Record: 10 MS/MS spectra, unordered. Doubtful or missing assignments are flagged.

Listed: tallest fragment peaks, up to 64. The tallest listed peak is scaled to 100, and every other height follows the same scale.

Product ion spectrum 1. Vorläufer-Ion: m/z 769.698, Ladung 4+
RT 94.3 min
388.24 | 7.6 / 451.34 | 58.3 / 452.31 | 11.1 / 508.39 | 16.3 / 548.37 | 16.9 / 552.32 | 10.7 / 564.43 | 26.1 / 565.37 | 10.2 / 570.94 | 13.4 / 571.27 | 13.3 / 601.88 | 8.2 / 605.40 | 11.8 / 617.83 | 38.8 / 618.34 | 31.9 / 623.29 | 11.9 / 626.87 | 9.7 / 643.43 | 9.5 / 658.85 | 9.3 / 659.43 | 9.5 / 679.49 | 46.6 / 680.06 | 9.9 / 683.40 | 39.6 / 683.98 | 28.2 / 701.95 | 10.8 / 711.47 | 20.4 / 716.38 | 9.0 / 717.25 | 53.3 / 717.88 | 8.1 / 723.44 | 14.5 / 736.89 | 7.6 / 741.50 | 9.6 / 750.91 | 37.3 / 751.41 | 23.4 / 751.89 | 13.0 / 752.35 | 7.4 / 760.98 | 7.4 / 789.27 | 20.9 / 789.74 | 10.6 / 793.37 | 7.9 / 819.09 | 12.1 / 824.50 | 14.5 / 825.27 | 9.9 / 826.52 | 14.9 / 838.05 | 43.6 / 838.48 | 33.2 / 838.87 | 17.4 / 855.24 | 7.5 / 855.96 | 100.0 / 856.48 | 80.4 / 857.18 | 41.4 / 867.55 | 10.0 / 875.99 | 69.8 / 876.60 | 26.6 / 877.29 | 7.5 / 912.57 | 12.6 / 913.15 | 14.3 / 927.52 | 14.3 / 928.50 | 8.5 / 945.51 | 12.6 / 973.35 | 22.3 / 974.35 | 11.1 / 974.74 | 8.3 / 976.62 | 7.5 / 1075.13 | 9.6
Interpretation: [+304.2071]-VNDTIQIDLETGK[+304.2071]ITDFIK[+304.2071]
Probability: 0.90
Lower-ranked matches: n/a
What each peak is: [(451.34, "y1+"), (452.31, "y1+ 13C"), (564.43, "y2+"), (565.37, "y2+ 13C"), (605.40, "a3+"), (658.85, "b9++"), (711.47, "y3+"), (716.38, "b4-H2O+"), (723.44, "b10++"), (736.89, "y7++"), (793.37, "b12-H2O++"), (826.52, "y4+"), (927.52, "y5+"), (928.50, "y5+ 13C"), (1075.13, "b14++")]

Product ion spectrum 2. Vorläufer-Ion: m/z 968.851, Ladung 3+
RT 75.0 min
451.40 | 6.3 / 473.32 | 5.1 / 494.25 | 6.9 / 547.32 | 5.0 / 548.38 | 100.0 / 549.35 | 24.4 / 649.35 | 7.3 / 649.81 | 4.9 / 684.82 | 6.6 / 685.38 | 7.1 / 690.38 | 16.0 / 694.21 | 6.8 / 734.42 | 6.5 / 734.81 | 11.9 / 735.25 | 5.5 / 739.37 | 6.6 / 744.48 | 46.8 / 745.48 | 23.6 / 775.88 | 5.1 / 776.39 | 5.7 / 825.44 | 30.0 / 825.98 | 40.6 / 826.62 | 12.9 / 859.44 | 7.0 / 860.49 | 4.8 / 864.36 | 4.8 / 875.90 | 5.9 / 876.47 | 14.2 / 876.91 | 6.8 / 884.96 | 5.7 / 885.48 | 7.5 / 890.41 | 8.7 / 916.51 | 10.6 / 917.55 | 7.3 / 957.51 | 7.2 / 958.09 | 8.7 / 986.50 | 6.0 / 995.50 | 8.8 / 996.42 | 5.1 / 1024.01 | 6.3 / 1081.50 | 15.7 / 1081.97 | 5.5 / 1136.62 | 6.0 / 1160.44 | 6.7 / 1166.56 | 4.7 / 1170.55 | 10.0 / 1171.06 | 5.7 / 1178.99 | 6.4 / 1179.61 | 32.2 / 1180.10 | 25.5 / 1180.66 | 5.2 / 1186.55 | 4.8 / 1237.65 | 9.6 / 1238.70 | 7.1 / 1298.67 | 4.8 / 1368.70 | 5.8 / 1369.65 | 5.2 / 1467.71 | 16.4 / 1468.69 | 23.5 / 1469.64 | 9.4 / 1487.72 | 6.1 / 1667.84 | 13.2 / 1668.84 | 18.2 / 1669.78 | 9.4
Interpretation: [+304.2071]-YTAVQQGNMAVTVTYGGDPVPK[+304.2071]
Probability: 0.99
Lower-ranked matches: n/a
What each peak is: [(451.40, "y1+"), (548.38, "y2+"), (549.35, "y2+ 13C"), (734.81, "b11++"), (739.37, "b4+"), (744.48, "y4+"), (745.48, "y4+ 13C"), (775.88, "b12-H2O++"), (825.44, "b13-H2O++"), (859.44, "y5+"), (860.49, "y5+ 13C"), (875.90, "b14-H2O++"), (884.96, "b14++"), (916.51, "y6+"), (917.55, "y6+ 13C"), (957.51, "b15-H2O++"), (995.50, "b6+"), (996.42, "b6+ 13C"), (1081.50, "b18++"), (1136.62, "y8+"), (1166.56, "b8+"), (1170.55, "b20-H2O++ or b20-NH3++"), (1178.99, "b20++"), (1237.65, "y9+"), (1238.70, "y9+ 13C"), (1368.70, "b10+"), (1369.65, "b10+ 13C"), (1467.71, "b11+"), (1667.84, "b13+")]

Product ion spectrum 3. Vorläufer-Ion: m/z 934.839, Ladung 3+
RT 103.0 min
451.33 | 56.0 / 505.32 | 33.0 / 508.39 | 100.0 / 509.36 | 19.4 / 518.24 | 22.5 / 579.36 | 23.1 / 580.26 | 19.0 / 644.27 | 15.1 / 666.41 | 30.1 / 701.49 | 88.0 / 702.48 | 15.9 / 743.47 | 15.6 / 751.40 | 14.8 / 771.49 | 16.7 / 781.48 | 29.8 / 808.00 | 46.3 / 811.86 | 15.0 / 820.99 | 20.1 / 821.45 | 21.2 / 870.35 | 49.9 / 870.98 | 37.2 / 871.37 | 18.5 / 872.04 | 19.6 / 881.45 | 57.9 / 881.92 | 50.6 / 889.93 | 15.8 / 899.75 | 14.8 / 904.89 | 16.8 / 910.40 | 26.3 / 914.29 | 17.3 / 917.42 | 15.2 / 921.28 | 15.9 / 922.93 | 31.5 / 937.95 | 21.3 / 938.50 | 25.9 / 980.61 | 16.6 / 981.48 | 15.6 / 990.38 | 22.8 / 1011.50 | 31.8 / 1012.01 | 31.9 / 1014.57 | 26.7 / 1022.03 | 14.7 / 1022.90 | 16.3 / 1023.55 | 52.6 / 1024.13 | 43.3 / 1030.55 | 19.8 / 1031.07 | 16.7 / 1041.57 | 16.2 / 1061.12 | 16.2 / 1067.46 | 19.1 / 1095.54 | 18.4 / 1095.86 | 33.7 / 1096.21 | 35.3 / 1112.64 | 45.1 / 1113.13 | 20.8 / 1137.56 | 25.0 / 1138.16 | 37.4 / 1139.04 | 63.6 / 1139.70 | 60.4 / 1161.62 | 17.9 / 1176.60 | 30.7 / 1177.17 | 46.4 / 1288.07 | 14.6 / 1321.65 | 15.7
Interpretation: [+304.2071]-TVPVPDTGDSVELFIFDSAGK[+304.2071]
Probability: 0.90
Lower-ranked matches: n/a
What each peak is: [(451.33, "y1+"), (505.32, "b2+"), (508.39, "y2+"), (509.36, "y2+ 13C"), (579.36, "y3+"), (666.41, "y4+"), (701.49, "b4+"), (702.48, "b4+ 13C"), (751.40, "b12++"), (781.48, "y5+"), (808.00, "b13++"), (881.45, "b14++"), (938.50, "b15++"), (1012.01, "b16++"), (1014.57, "b7+"), (1041.57, "y7+"), (1112.64, "b18++"), (1176.60, "b20++")]

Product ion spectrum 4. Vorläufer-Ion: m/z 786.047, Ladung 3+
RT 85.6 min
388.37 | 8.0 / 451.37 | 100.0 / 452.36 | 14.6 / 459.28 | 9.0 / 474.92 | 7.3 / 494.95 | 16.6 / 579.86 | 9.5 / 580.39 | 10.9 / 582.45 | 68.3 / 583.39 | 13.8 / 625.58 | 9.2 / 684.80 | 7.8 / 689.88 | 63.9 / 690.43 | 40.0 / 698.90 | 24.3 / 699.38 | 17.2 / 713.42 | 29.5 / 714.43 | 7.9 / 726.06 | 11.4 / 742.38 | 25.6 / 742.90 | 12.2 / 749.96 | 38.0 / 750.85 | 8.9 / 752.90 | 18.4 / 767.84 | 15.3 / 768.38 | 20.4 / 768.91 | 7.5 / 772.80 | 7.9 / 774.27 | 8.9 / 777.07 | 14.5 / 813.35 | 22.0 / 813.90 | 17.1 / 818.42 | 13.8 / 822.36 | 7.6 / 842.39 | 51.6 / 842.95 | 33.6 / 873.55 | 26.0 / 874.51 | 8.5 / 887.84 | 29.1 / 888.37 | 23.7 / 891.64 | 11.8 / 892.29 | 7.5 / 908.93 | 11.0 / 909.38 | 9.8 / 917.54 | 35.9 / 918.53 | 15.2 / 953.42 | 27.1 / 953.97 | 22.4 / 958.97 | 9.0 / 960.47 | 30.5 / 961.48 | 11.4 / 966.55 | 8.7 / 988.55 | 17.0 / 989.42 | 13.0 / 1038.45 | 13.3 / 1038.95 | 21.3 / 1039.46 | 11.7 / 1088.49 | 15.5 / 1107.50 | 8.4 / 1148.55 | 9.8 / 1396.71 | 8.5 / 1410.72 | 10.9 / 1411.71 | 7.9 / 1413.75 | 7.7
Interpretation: [+304.2071]-EDPTAVAC[+57.0215]TFSC[+57.0215]MMK[+304.2071]
Probability: 0.99
Lower-ranked matches: n/a
What each peak is: [(451.37, "y1+"), (452.36, "y1+ 13C"), (494.95, "b7++"), (582.45, "y2+"), (583.39, "y2+ 13C"), (625.58, "b9++"), (684.80, "y8++"), (689.88, "b10-H2O++"), (698.90, "b10++"), (713.42, "y3+"), (714.43, "y3+ 13C"), (742.38, "b11++"), (818.42, "b5+"), (822.36, "b12++"), (873.55, "y4+"), (874.51, "y4+ 13C"), (887.84, "b13++"), (917.54, "b6+"), (918.53, "b6+ 13C"), (960.47, "y5+"), (961.48, "y5+ 13C"), (988.55, "b7+"), (989.42, "b7+ 13C"), (1107.50, "y6+"), (1148.55, "b8+"), (1396.71, "b10+")]

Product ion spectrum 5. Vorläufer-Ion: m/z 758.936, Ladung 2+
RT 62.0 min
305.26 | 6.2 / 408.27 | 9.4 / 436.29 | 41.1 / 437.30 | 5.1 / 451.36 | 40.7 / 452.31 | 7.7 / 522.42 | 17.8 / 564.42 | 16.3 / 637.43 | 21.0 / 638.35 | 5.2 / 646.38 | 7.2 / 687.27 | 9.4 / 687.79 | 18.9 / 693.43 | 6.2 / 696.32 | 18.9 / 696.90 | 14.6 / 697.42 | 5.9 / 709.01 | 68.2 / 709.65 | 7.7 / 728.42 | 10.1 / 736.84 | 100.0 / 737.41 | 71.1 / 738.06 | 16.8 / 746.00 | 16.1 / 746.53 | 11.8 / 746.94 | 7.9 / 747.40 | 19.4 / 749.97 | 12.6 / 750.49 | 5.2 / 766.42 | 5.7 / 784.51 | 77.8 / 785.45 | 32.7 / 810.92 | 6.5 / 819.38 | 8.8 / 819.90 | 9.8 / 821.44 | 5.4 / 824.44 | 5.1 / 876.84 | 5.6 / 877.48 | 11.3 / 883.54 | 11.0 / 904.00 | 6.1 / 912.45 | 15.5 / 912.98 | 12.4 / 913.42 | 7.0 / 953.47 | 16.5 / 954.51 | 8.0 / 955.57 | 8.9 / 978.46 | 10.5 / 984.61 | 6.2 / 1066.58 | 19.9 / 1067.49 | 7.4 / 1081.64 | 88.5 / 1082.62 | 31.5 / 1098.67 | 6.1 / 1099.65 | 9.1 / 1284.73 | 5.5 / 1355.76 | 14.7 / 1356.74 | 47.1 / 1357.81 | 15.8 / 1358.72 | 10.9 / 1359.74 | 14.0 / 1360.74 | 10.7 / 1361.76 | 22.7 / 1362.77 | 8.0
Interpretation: [+304.2071]-MPYQEIK[+304.2071]
Probability: 0.99
Lower-ranked matches: n/a
What each peak is: [(408.27, "a1+"), (436.29, "b1+"), (437.30, "b1+ 13C"), (451.36, "y1+"), (452.31, "y1+ 13C"), (564.42, "y2+"), (693.43, "y3+"), (696.32, "b3+"), (749.97, "parent-H2O++"), (821.44, "y4+"), (824.44, "b4+"), (953.47, "b5+"), (954.51, "b5+ 13C"), (984.61, "y5+"), (1066.58, "b6+"), (1067.49, "b6+ 13C"), (1081.64, "y6+"), (1082.62, "y6+ 13C")]

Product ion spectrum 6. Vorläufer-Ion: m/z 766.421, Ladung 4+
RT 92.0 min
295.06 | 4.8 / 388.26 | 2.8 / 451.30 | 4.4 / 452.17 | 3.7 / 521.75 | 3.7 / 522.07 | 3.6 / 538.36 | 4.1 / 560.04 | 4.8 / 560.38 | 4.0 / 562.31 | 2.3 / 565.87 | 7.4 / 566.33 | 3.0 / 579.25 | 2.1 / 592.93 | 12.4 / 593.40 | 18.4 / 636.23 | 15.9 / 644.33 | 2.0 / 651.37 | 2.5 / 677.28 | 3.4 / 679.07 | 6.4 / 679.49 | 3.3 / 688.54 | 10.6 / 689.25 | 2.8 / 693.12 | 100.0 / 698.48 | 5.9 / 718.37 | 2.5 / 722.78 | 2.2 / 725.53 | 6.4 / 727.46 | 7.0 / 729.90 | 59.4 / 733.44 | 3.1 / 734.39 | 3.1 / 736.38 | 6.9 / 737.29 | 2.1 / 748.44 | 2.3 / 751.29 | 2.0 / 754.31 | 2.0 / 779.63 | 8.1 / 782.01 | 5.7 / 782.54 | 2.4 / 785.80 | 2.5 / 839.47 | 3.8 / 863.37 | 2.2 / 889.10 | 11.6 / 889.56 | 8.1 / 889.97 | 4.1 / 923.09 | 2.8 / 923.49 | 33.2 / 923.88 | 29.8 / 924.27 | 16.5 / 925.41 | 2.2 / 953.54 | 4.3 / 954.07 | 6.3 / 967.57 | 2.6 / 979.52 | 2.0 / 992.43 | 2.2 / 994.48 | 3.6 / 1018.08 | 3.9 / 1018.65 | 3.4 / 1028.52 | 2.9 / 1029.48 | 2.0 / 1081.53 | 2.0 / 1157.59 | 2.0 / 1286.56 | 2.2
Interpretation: [+304.2071]-GSLEVLNLK[+304.2071]DVEEGDEK[+304.2071]FE
Probability: 0.99
Lower-ranked matches: n/a
What each peak is: [(295.06, "y2+"), (562.31, "b3+"), (693.12, "y9++"), (727.46, "y3+"), (782.01, "b9++"), (889.10, "b11++"), (923.49, "b17+++"), (1018.08, "b13++"), (1028.52, "y6+"), (1029.48, "y6+ 13C"), (1157.59, "y7+"), (1286.56, "y8+")]

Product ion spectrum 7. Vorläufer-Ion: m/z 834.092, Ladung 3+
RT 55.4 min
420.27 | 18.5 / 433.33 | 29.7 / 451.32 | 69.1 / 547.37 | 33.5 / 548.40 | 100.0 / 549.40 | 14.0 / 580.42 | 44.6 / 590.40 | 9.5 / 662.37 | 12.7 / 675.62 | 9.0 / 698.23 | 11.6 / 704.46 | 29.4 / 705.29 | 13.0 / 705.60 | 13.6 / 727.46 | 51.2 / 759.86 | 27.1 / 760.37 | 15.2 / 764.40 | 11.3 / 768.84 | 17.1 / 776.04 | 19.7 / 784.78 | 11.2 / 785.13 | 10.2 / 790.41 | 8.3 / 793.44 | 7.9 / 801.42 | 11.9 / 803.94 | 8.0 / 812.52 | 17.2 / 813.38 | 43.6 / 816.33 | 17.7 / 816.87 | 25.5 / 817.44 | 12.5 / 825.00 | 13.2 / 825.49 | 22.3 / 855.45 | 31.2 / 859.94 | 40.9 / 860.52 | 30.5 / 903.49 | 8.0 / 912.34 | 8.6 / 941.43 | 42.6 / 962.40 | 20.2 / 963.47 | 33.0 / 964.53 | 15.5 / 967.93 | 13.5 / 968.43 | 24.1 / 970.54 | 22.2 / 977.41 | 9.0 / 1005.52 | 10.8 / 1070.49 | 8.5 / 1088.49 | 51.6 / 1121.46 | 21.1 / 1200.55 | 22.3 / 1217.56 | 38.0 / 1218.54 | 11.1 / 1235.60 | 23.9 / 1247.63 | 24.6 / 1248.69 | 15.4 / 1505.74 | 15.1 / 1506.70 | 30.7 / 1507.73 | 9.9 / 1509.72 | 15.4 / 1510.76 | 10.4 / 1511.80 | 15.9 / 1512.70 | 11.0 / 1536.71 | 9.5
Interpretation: [+304.2071]-ANDEANQSDTSVSLSEPK[+304.2071]
Probability: 0.90
Lower-ranked matches: n/a
What each peak is: [(433.33, "y1-H2O+"), (451.32, "y1+"), (548.40, "y2+"), (549.40, "y2+ 13C"), (727.46, "y11++"), (759.86, "b12-H2O++"), (764.40, "y4+"), (768.84, "b12++"), (812.52, "b13++"), (859.94, "b14-H2O++"), (903.49, "b15-H2O++"), (912.34, "b15++"), (967.93, "b16-H2O++"), (977.41, "b16++"), (1536.71, "b12+")]

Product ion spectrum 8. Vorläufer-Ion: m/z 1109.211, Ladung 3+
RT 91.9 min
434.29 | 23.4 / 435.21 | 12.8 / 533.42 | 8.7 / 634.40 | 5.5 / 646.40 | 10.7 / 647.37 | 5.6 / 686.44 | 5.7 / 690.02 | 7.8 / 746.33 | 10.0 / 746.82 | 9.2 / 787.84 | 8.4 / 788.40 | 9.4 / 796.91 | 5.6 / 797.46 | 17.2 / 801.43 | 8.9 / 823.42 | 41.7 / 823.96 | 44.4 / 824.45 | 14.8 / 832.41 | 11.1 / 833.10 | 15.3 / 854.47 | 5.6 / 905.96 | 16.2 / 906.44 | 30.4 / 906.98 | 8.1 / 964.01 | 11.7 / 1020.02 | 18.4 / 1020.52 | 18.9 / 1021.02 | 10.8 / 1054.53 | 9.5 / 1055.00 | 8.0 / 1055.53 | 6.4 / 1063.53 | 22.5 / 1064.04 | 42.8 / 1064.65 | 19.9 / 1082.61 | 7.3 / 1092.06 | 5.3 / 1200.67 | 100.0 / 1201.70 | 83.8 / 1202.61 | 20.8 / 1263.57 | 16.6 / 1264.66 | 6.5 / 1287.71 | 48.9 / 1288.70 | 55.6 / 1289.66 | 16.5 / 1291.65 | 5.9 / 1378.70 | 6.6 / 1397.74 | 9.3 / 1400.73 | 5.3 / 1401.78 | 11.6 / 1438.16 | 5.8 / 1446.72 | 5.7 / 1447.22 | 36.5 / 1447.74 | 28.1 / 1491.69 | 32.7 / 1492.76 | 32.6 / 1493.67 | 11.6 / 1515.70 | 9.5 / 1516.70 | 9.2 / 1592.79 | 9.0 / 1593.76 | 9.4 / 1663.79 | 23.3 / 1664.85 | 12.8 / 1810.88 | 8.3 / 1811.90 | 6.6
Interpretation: [+304.2071]-SLEQEDQEDITAFDLSPDNEVLVTASR
Probability: 0.99
Lower-ranked matches: n/a
What each peak is: [(434.29, "y4+"), (533.42, "y5+"), (634.40, "b3+"), (646.40, "y6+"), (647.37, "y6+ 13C"), (690.02, "b9++"), (746.33, "b10++"), (796.91, "b11++"), (832.41, "y15++ or b12++"), (905.96, "b13++"), (1020.02, "b15++"), (1054.53, "b16-H2O++"), (1063.53, "b16++"), (1200.67, "y11+"), (1201.70, "y11+ 13C"), (1263.57, "b8+"), (1264.66, "b8+ 13C"), (1287.71, "y12+"), (1378.70, "b9+"), (1400.73, "y13+"), (1446.72, "b23++"), (1491.69, "b10+"), (1492.76, "b10+ 13C"), (1515.70, "y14+"), (1516.70, "y14+ 13C"), (1592.79, "b11+"), (1593.76, "b11+ 13C"), (1663.79, "b12+"), (1664.85, "b12+ 13C"), (1810.88, "b13+"), (1811.90, "b13+ 13C")]

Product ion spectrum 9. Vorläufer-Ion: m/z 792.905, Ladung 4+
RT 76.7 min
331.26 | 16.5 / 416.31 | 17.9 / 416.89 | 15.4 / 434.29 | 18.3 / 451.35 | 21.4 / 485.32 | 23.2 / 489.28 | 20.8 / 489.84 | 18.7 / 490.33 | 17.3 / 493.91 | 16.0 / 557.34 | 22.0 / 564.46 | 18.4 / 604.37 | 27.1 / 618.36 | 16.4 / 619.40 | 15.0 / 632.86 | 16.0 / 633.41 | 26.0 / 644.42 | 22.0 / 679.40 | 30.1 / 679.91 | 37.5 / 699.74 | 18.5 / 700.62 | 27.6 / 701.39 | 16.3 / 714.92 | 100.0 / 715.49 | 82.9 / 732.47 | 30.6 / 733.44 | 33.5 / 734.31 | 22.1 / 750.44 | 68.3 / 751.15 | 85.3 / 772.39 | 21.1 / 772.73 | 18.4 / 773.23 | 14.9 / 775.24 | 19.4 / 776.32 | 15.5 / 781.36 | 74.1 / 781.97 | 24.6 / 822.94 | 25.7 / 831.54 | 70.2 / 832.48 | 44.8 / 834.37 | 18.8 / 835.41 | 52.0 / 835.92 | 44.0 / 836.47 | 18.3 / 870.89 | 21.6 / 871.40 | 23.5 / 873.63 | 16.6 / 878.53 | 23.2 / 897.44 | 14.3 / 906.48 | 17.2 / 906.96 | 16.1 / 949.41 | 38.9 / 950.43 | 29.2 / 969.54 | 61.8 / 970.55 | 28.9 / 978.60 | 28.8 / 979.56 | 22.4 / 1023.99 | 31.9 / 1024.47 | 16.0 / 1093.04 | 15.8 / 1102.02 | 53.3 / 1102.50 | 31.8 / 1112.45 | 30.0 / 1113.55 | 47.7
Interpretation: [+304.2071]-ALQAGQLENQAAPDDTQGSPDLGAVELR
Probability: 0.90
Lower-ranked matches: n/a
What each peak is: [(489.28, "b2+"), (557.34, "y11++"), (644.42, "y6+"), (835.41, "y16++"), (871.40, "y17++"), (873.63, "b6+"), (906.48, "y18++"), (969.54, "y9+"), (1113.55, "y11+")]

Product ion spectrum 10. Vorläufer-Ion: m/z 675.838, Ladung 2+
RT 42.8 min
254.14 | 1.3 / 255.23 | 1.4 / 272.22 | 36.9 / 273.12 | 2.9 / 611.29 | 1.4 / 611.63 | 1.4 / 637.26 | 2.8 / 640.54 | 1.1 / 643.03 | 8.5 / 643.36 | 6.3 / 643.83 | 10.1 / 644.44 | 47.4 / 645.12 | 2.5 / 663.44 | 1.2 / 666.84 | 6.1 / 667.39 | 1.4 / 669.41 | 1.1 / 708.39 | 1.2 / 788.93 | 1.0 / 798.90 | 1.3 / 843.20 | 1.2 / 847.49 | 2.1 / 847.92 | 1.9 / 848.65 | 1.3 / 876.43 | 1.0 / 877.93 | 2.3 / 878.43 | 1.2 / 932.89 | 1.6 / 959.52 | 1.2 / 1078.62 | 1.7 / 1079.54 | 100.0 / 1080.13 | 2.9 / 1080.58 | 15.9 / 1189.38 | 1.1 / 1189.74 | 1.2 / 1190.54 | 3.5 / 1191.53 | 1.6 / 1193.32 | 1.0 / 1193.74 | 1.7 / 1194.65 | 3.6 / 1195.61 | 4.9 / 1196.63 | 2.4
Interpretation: [+304.2071]-SSGGGGWADPR
Probability: 0.60
Lower-ranked matches: n/a
What each peak is: [(272.22, "y2+"), (644.44, "y5+"), (666.84, "parent-H2O++"), (1079.54, "b9+")]

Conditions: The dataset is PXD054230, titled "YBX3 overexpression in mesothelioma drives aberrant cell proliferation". The sample was sourced from Homo sapiens. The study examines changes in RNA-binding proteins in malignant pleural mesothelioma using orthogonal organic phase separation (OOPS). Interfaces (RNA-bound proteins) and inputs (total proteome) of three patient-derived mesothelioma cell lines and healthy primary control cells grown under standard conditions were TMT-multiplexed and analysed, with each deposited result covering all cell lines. Experimental condition: material: cultured cells; mixed conditions: mesothelioma patient-derived cell lines 7T, 8T, 13T and healthy primary control cells. The protease here was trypsin. Precursors were fragmented using CID; instrument: Orbitrap Fusion Lumos. Fragment m/z values are accurate only to about 0.5.